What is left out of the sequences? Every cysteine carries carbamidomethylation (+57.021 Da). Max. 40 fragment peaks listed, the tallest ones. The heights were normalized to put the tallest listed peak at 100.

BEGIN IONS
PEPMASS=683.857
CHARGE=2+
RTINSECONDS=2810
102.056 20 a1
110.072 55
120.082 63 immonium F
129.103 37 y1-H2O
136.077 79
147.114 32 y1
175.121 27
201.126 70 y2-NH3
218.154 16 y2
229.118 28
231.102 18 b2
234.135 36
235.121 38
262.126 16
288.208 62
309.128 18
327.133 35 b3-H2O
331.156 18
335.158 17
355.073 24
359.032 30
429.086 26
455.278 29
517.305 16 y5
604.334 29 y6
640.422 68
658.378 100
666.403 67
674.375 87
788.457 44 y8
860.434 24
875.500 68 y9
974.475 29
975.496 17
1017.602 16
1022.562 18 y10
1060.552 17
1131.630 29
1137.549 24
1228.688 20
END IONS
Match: ETNFSLASGLEAK
Conf.: very high
Modified residues: none; Calculated monoisotopic mass: 1365.6776 Da; Explained intensity: 32%; Organism: Homo sapiens

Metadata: Species: Homo sapiens. Sample conditions: strain: HK-2; material: cells. Peptides were generated by digestion with trypsin. Spectra were acquired by HCD fragmentation; the instrument was Q Exactive.